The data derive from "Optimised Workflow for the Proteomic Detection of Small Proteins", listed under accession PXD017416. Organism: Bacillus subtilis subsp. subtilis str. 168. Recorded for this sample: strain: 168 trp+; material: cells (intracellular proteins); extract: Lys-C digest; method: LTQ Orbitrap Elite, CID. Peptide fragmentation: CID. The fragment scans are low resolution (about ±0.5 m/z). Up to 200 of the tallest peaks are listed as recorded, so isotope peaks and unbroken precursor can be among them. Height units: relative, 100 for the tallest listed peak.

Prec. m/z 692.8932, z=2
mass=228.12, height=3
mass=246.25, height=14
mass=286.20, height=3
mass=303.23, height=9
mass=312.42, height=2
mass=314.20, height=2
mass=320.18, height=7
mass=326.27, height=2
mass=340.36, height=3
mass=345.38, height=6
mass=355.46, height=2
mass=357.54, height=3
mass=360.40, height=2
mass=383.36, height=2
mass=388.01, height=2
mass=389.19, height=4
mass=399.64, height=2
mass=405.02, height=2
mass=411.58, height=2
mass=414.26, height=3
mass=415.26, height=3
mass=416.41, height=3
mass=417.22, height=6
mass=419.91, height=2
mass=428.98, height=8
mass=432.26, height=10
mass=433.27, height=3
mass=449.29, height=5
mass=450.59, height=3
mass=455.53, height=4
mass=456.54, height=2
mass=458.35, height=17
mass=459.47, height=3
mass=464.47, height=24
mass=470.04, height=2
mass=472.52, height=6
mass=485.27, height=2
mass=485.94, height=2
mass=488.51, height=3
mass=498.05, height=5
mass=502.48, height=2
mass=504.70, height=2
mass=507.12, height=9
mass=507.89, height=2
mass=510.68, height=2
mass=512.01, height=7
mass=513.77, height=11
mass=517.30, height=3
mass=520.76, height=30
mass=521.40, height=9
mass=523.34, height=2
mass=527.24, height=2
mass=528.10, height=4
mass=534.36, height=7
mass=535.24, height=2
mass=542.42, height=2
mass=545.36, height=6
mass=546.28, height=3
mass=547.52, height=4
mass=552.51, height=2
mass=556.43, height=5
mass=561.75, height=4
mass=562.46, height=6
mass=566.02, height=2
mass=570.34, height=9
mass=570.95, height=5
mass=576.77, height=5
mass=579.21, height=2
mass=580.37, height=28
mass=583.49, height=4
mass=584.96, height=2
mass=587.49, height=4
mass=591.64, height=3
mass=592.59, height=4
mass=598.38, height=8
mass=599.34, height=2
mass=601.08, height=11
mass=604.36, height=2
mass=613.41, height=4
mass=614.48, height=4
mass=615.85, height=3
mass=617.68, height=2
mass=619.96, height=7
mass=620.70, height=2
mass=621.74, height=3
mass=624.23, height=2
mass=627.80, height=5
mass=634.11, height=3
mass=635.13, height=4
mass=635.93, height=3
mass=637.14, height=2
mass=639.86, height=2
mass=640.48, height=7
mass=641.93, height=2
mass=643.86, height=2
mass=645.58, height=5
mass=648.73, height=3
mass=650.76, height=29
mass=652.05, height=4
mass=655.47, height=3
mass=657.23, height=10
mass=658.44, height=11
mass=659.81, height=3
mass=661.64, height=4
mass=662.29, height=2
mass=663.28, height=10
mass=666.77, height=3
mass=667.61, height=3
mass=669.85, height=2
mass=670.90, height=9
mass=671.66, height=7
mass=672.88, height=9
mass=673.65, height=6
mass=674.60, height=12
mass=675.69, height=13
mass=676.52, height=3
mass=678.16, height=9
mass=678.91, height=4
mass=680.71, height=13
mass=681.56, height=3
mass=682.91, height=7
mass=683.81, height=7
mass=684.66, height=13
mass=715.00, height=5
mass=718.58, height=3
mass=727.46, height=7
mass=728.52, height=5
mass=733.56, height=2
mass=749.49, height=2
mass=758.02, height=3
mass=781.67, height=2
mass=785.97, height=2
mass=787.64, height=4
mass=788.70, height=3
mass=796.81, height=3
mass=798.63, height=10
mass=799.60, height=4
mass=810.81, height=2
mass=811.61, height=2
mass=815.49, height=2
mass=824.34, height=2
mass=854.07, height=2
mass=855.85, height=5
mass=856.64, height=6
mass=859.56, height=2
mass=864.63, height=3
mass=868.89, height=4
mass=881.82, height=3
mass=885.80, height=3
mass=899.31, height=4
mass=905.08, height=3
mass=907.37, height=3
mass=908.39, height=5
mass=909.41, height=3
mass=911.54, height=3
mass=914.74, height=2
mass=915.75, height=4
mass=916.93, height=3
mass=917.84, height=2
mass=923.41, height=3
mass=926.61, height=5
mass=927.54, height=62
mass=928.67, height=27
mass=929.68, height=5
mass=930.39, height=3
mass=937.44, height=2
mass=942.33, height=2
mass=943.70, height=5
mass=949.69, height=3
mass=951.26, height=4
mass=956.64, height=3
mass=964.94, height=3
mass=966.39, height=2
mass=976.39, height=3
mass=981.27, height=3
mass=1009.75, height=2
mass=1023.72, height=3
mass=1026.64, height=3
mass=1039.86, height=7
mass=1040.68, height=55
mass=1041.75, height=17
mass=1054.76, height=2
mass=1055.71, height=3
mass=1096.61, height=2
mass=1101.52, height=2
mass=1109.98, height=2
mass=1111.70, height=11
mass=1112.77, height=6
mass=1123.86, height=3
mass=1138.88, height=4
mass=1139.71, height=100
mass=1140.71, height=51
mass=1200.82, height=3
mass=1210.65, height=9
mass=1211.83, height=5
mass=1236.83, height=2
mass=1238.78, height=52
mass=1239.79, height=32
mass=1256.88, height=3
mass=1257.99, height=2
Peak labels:
246.25: y2 +VK
345.38: y3 +V
458.35: y4 +L
587.49: y5 +E
658.44: y6 +A
601.08: y10++
598.38: b5
727.46: b6 +Q[+0.9840]
798.63: b7 +A
927.54: b8 +E
464.47: b8++
1040.68: b9 +L
1139.71: b10 +V
1238.78: b11 +V
640.48: y6-H2O
580.37: b5-H2O
1111.70: a10
459.47: y4 13C
599.34: b5 13C
799.60: b7 13C
928.67: b8 13C
1041.75: b9 13C
1140.71: b10 13C
1239.79: b11 13C
Proposed peptide: ALQERQ[+0.9840]AELVVK (0.99)
Molecular formula: C60H105N17O20
Calculated monoisotopic mass: 1383.7722 Da
Cleavages seen: 8 of 11
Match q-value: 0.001
Source protein: Trigger factor (tig, P80698)
Taxon: Bacillus subtilis
Observed mass: 1383.772 Da